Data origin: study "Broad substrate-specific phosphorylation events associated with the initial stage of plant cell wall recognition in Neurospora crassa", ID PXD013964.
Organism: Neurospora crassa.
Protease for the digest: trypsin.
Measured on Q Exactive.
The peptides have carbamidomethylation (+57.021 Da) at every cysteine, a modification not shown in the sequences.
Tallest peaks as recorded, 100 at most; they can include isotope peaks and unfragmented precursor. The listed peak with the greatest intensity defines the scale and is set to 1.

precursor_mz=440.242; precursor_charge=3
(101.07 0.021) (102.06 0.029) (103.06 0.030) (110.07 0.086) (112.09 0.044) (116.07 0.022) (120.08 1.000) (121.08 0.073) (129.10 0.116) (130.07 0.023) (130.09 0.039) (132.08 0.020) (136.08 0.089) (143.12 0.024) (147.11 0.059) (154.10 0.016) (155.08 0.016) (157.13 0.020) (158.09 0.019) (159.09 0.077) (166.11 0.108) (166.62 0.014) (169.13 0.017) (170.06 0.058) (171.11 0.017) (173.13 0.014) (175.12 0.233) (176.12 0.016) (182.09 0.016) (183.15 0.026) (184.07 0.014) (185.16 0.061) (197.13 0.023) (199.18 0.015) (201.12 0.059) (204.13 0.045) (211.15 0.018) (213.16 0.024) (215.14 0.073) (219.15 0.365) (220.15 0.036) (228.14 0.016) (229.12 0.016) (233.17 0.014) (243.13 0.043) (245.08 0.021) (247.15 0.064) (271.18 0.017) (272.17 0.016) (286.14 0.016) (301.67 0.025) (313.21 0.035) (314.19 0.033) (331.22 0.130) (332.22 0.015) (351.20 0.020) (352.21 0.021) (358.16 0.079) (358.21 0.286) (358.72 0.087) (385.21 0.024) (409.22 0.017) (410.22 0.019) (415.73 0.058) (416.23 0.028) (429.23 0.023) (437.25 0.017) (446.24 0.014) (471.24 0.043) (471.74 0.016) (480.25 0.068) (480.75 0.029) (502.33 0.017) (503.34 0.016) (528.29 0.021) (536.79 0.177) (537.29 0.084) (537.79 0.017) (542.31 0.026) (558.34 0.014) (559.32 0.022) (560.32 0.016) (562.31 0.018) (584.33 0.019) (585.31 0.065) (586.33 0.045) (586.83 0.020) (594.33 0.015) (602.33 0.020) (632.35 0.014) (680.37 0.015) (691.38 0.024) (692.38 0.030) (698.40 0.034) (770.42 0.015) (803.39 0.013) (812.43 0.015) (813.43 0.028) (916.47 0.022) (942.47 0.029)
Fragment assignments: 175.12 is y1 +R, 331.22 is y2 +R, 166.11 is y2++, 602.33 is y5 +GVD, 301.67 is y5++, 358.21 is y6++ +L, 415.73 is y7++ +D, 480.25 is y8++ +E, 536.79 is y9++ +I, 586.33 is y10++ +V, 247.15 is b2 +FV, 158.09 is y1-NH3, 313.21 is y2-H2O, 314.19 is y2-NH3, 429.23 is y3-NH3, 528.29 is y4-NH3, 584.33 is y5-H2O, 585.31 is y5-NH3, 698.40 is y6-NH3, 812.43 is y7-H2O, 813.43 is y7-NH3, 942.47 is y8-NH3, 471.24 is y8-H2O++, 219.15 is a2, 143.12 is int. LG-CO, 171.11 is int. LG, 185.16 is int. VI-CO, 201.12 is int. DL-CO, 213.16 is int. VI, 215.14 is int. IE-CO, 229.12 is int. DL, 243.13 is int. IE, 245.08 is int. ED, 286.14 is int. DLG, 358.16 is int. IED, 385.21 is int. DLGV, 102.06 is E immonium, 112.09 is R-NH3 immonium, 120.08 is F immonium, 121.08 is F immonium 13C, 166.62 is y2++ 13C, 176.12 is y1 13C, 220.15 is a2 13C, 332.22 is y2 13C, 358.72 is y6++ 13C, 416.23 is y7++ 13C, 471.74 is y8-H2O++ 13C, 480.75 is y8++ 13C, 537.29 is y9++ 13C, 537.79 is y9++ 13C2, 586.83 is y10++ 13C
Best match: FVIEDLGVDRR
Confidence: 99%
Runners-up: nothing close
Mods: none
Bonds covered: 8 of 10
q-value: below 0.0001
Protein match: tRNA N(3)-methylcytidine methyltransferase (NCU04647, Q1K6G8)
Species: Neurospora crassa
Precursor neutral mass: 1317.704 Da
Order not shown by the fragments: G7-D9